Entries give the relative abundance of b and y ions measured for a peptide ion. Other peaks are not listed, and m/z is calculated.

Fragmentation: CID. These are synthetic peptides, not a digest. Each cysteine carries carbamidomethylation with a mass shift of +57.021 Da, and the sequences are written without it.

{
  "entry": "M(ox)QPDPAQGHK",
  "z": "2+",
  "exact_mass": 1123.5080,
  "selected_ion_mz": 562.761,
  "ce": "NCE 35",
  "data": {"276.101": [38, "b2+"], "319.174": [4, "y6++"], "373.154": [5, "b3+"], "425.214": [6, "y8++"], "469.252": [5, "y4+"], "488.181": [30, "b4+"], "489.244": [6, "y9++"], "489.709": [4, "b9++"], "540.289": [14, "y5+"], "637.342": [43, "y6+"], "656.271": [6, "b6+"], "752.369": [3, "y7+"], "784.329": [1, "b7+"], "849.421": [100, "y8+"], "977.480": [1, "y9+"], "978.410": [1, "b9+"]}
}

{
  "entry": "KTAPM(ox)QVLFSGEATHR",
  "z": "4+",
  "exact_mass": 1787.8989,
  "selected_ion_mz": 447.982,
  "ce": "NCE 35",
  "data": {"138.413": [1, "y3+++"], "151.097": [1, "b3++"], "162.092": [1, "y4+++"], "175.119": [11, "y1+"], "205.107": [1, "y5+++"], "207.116": [2, "y3++"], "230.150": [2, "b2+"], "253.124": [2, "y7+++"], "273.141": [20, "b5++"], "301.187": [8, "b3+"], "302.147": [4, "y8+++"], "312.178": [5, "y2+"], "335.667": [6, "y6++"], "337.171": [19, "b6++"], "339.842": [8, "y9+++"], "372.865": [38, "y10+++"], "379.183": [14, "y7++"], "386.705": [54, "b7++"], "398.240": [12, "b4+"], "413.226": [14, "y3+"], "443.247": [1, "b8++"], "452.717": [4, "y8++"], "464.563": [3, "y12+++"], "484.263": [5, "y4+"], "496.914": [15, "y13+++"], "509.259": [100, "y9++"], "516.781": [8, "b9++"], "520.593": [5, "y14+++"], "538.936": [9, "b15+++"], "545.275": [6, "b5+"], "554.275": [17, "y15+++"], "558.793": [25, "y10++"], "560.297": [6, "b10++"], "613.305": [8, "y5+"], "622.823": [54, "y11++"], "653.329": [3, "b12++"], "670.327": [4, "y6+"], "673.334": [12, "b6+"], "696.340": [2, "y12++"], "739.371": [2, "b14++"], "757.359": [5, "y7+"], "772.402": [3, "b7+"], "780.385": [1, "y14++"], "885.486": [1, "b8+"], "904.427": [1, "y8+"], "1017.511": [1, "y9+"], "1116.580": [1, "y10+"]}
}

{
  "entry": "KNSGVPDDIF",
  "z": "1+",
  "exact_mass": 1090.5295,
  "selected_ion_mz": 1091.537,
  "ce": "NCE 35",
  "data": {"330.177": [1, "b3+"], "387.199": [1, "b4+"], "486.267": [49, "b5+"], "583.320": [1, "b6+"], "606.277": [62, "y5+"], "698.347": [31, "b7+"], "705.345": [4, "y6+"], "762.367": [3, "y7+"], "813.374": [86, "b8+"], "849.399": [8, "y8+"], "926.458": [100, "b9+"], "963.442": [15, "y9+"]}
}

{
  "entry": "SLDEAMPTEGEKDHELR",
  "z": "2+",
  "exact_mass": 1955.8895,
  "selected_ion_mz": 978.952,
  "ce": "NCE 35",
  "data": {"288.203": [5, "y2+"], "316.150": [7, "b3+"], "417.246": [2, "y3+"], "445.193": [1, "b4+"], "492.249": [1, "y8++"], "516.230": [6, "b5+"], "554.305": [40, "y4+"], "607.294": [1, "y10++"], "647.271": [8, "b6+"], "655.820": [25, "y11++"], "669.331": [9, "y5+"], "702.303": [1, "b13++"], "721.341": [16, "y12++"], "744.323": [1, "b7+"], "756.859": [13, "y13++"], "770.833": [1, "b14++"], "797.426": [11, "y6+"], "821.380": [28, "y14++"], "835.354": [1, "b15++"], "845.371": [1, "b8+"], "878.894": [11, "y15++"], "926.469": [3, "y7+"], "935.436": [3, "y16++"], "974.414": [1, "b9+"], "983.490": [5, "y8+"], "1031.435": [1, "b10+"], "1112.533": [5, "y9+"], "1160.478": [2, "b11+"], "1213.581": [5, "y10+"], "1288.573": [1, "b12+"], "1310.634": [100, "y11+"], "1403.599": [22, "b13+"], "1441.674": [11, "y12+"], "1512.711": [3, "y13+"], "1540.658": [2, "b14+"], "1641.754": [1, "y14+"], "1669.701": [7, "b15+"], "1756.781": [1, "y15+"], "1782.785": [3, "b16+"]}
}

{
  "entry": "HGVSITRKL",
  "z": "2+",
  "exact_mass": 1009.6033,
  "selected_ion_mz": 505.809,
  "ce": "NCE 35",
  "data": {"191.098": [1, "b4++"], "195.088": [23, "b2+"], "259.176": [4, "y4++"], "260.197": [11, "y2+"], "294.156": [15, "b3+"], "298.164": [1, "b6++"], "315.719": [1, "y5++"], "359.235": [8, "y6++"], "381.188": [12, "b4+"], "416.298": [15, "y3+"], "437.279": [40, "y8++"], "440.262": [100, "b8++"], "494.272": [38, "b5+"], "517.346": [16, "y4+"], "595.320": [12, "b6+"], "630.430": [15, "y5+"], "717.462": [54, "y6+"], "751.421": [13, "b7+"], "816.530": [29, "y7+"], "873.552": [46, "y8+"], "879.516": [6, "b8+"]}
}

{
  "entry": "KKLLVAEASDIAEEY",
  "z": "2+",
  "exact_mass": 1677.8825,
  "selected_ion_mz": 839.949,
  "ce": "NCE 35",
  "data": {"257.197": [1, "b2+"], "311.124": [2, "y2+"], "370.281": [2, "b3+"], "427.279": [1, "b8++"], "440.166": [3, "y3+"], "483.365": [5, "b4+"], "511.203": [4, "y4+"], "528.308": [3, "b10++"], "582.434": [18, "b5+"], "584.850": [4, "b11++"], "620.369": [5, "b12++"], "624.288": [5, "y5+"], "653.471": [12, "b6+"], "684.890": [40, "b13++"], "739.314": [2, "y6+"], "749.412": [100, "b14++"], "782.513": [22, "b7+"], "826.346": [1, "y7+"], "853.551": [10, "b8+"], "897.384": [4, "y8+"], "940.583": [6, "b9+"], "1026.426": [3, "y9+"], "1055.609": [23, "b10+"], "1097.463": [8, "y10+"], "1168.694": [33, "b11+"], "1196.532": [2, "y11+"], "1239.731": [27, "b12+"], "1309.616": [1, "y12+"], "1368.773": [21, "b13+"], "1422.700": [1, "y13+"], "1497.816": [1, "b14+"], "1550.795": [2, "y14+"]}
}

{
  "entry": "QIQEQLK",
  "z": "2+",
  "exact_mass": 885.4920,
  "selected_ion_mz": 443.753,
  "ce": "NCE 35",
  "data": {"147.113": [23, "y1+"], "242.150": [19, "b2+"], "259.153": [2, "y4++"], "260.197": [51, "y2+"], "323.182": [51, "y5++"], "370.208": [7, "b3+"], "379.724": [2, "y6++"], "388.255": [48, "y3+"], "499.251": [14, "b4+"], "517.298": [100, "y4+"], "627.310": [4, "b5+"], "645.357": [51, "y5+"], "740.394": [9, "b6+"], "758.441": [4, "y6+"]}
}

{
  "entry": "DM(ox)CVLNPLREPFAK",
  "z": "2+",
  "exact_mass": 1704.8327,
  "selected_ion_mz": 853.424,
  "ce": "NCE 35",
  "data": {"263.070": [2, "b2+"], "365.218": [3, "y3+"], "423.100": [5, "b3+"], "462.271": [34, "y4+"], "479.279": [1, "y8++"], "522.169": [7, "b4+"], "536.301": [2, "y9++"], "558.270": [1, "b9++"], "591.314": [9, "y5+"], "592.843": [4, "y10++"], "622.792": [1, "b10++"], "635.253": [7, "b5+"], "642.377": [3, "y11++"], "671.318": [2, "b11++"], "722.392": [14, "y12++"], "744.852": [4, "b12++"], "747.415": [14, "y6+"], "749.296": [4, "b6+"], "780.371": [13, "b13++"], "795.910": [100, "y13++"], "846.348": [1, "b7+"], "860.499": [2, "y7+"], "957.552": [56, "y8+"], "959.432": [3, "b8+"], "1071.595": [28, "y9+"], "1115.534": [13, "b9+"], "1184.679": [19, "y10+"], "1244.576": [37, "b10+"], "1283.747": [3, "y11+"], "1341.629": [1, "b11+"], "1443.778": [2, "y12+"], "1488.697": [8, "b12+"], "1559.734": [9, "b13+"]}
}

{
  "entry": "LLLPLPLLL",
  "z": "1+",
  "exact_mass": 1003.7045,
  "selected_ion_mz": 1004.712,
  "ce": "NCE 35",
  "data": {"340.259": [1, "b3+"], "358.270": [1, "y3+"], "437.312": [9, "b4+"], "455.323": [50, "y4+"], "550.396": [20, "b5+"], "568.407": [6, "y5+"], "647.449": [22, "b6+"], "665.460": [100, "y6+"], "760.533": [55, "b7+"], "778.544": [31, "y7+"], "873.617": [70, "b8+"], "891.628": [1, "y8+"]}
}

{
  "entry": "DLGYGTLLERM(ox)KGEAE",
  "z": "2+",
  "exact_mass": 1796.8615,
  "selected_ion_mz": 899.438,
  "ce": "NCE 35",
  "data": {"286.140": [4, "b3+"], "348.140": [1, "y3+"], "405.162": [3, "y4+"], "449.203": [3, "b4+"], "483.221": [1, "y8++"], "506.225": [3, "b5+"], "533.257": [8, "y5+"], "596.306": [1, "y10++"], "607.272": [4, "b6+"], "633.313": [1, "b11++"], "646.829": [3, "y11++"], "675.340": [15, "y12++"], "680.292": [7, "y6+"], "697.361": [5, "b12++"], "720.356": [7, "b7+"], "725.872": [11, "b13++"], "756.872": [10, "y13++"], "785.383": [30, "y14++"], "790.393": [47, "b14++"], "825.911": [24, "b15++"], "833.440": [11, "b8+"], "836.393": [22, "y7+"], "841.925": [100, "y15++"], "962.483": [5, "b9+"], "965.436": [14, "y8+"], "1078.520": [15, "y9+"], "1118.584": [11, "b10+"], "1191.604": [7, "y10+"], "1265.620": [6, "b11+"], "1292.651": [3, "y11+"], "1349.673": [9, "y12+"], "1393.714": [9, "b12+"], "1450.736": [1, "b13+"], "1512.736": [1, "y13+"], "1569.758": [1, "y14+"], "1579.778": [1, "b14+"]}
}

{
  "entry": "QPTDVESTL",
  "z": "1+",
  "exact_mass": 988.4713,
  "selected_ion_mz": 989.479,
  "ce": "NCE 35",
  "data": {"320.182": [1, "y3+"], "327.166": [1, "b3+"], "442.193": [7, "b4+"], "449.224": [18, "y4+"], "541.262": [36, "b5+"], "548.293": [6, "y5+"], "663.320": [9, "y6+"], "670.304": [61, "b6+"], "757.336": [48, "b7+"], "764.367": [12, "y7+"], "858.384": [100, "b8+"], "861.420": [9, "y8+"]}
}

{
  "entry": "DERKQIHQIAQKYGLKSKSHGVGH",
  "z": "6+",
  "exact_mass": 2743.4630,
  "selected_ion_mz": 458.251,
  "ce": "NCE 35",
  "data": {"156.077": [32, "y1+"], "156.587": [32, "y3++"], "169.421": [1, "y5+++"], "177.096": [1, "b4+++"], "185.098": [10, "y4++"], "198.431": [5, "y6+++"], "201.093": [5, "b3++"], "213.098": [24, "y2+"], "241.130": [4, "y7+++"], "245.077": [13, "b2+"], "253.627": [16, "y5++"], "257.477": [3, "b6+++"], "265.140": [4, "b4++"], "297.143": [18, "y6++"], "303.163": [11, "b7+++"], "312.167": [9, "y3+"], "329.169": [8, "b5++"], "345.849": [36, "b8+++"], "350.533": [10, "y10+++"], "361.191": [12, "y7++"], "369.540": [100, "y11+++"], "383.544": [13, "b9+++"], "385.711": [13, "b6++"], "401.178": [18, "b3+"], "407.223": [15, "b10+++"], "449.909": [9, "b11+++"], "454.241": [1, "b7++"], "466.593": [47, "y13+++"], "468.754": [27, "y9++"], "492.607": [14, "b12+++"], "506.247": [27, "y5+"], "509.279": [27, "y14+++"], "518.270": [100, "b8++"], "525.296": [28, "y10++"], "529.273": [60, "b4+"], "553.807": [41, "y11++"], "565.969": [26, "b14+++"], "574.812": [46, "b9++"], "593.279": [28, "y6+"], "603.664": [13, "b15+++"], "610.331": [53, "b10++"], "613.339": [16, "y17+++"], "635.339": [34, "y12++"], "657.331": [9, "b5+"], "659.026": [8, "y18+++"], "674.360": [33, "b11++"], "675.373": [14, "b17+++"], "696.720": [2, "y19+++"], "699.386": [37, "y13++"], "718.071": [4, "b18+++"], "721.374": [11, "y7+"], "738.408": [13, "b12++"], "739.406": [6, "y20+++"], "747.082": [2, "b19+++"], "763.415": [4, "y14++"], "770.416": [6, "b6+"], "798.934": [1, "y15++"], "808.406": [8, "y8+"], "844.798": [1, "b22+++"], "848.450": [1, "b14++"], "855.476": [1, "y16++"], "904.992": [2, "b15++"], "907.474": [1, "b7+"], "936.501": [1, "y9+"], "1012.555": [1, "b17++"], "1035.533": [1, "b8+"], "1049.585": [1, "y10+"], "1106.607": [1, "y11+"], "1108.606": [1, "y20++"], "1148.617": [1, "b9+"], "1188.648": [1, "b20++"], "1219.654": [1, "b10+"], "1269.670": [1, "y12+"], "1347.713": [1, "b11+"]}
}

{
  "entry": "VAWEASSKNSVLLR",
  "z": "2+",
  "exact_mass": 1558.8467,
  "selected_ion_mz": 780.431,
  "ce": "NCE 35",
  "data": {"288.203": [5, "y2+"], "357.192": [9, "b3+"], "401.287": [10, "y3+"], "415.266": [3, "y7++"], "430.219": [2, "b8++"], "486.235": [15, "b4+"], "487.241": [5, "b9++"], "500.355": [8, "y4+"], "502.298": [4, "y9++"], "537.817": [19, "y10++"], "557.272": [8, "b5+"], "580.291": [1, "b11++"], "587.388": [16, "y5+"], "602.338": [18, "y11++"], "636.833": [1, "b12++"], "644.304": [5, "b6+"], "693.375": [3, "b13++"], "695.378": [100, "y12++"], "701.430": [55, "y6+"], "730.896": [34, "y13++"], "731.336": [34, "b7+"], "829.525": [27, "y7+"], "859.431": [5, "b8+"], "916.557": [42, "y8+"], "973.474": [6, "b9+"], "1003.589": [75, "y9+"], "1060.506": [2, "b10+"], "1074.627": [69, "y10+"], "1159.574": [5, "b11+"], "1203.669": [22, "y11+"], "1272.658": [5, "b12+"], "1385.742": [5, "b13+"], "1389.749": [3, "y12+"], "1460.786": [1, "y13+"]}
}

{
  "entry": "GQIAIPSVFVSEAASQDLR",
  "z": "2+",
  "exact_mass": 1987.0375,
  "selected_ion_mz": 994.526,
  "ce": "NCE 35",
  "data": {"288.203": [1, "y2+"], "299.171": [2, "b3+"], "370.208": [5, "b4+"], "403.230": [2, "y3+"], "483.293": [8, "b5+"], "488.738": [1, "y9++"], "531.289": [2, "y4+"], "538.273": [2, "y10++"], "580.345": [1, "b6+"], "611.807": [1, "y11++"], "618.321": [6, "y5+"], "661.341": [1, "y12++"], "689.358": [3, "y6+"], "753.383": [5, "y14++"], "760.395": [2, "y7+"], "766.446": [5, "b8+"], "809.925": [5, "y15++"], "845.444": [5, "y16++"], "889.437": [7, "y8+"], "901.986": [7, "y17++"], "966.015": [4, "y18++"], "976.469": [35, "y9+"], "1012.583": [3, "b10+"], "1075.538": [2, "y10+"], "1222.606": [14, "y11+"], "1299.694": [2, "b13+"], "1321.675": [3, "y12+"], "1370.731": [3, "b14+"], "1408.707": [4, "y13+"], "1457.763": [1, "b15+"], "1505.759": [100, "y14+"], "1618.844": [5, "y15+"], "1700.849": [1, "b17+"], "1802.965": [1, "y17+"], "1813.933": [1, "b18+"]}
}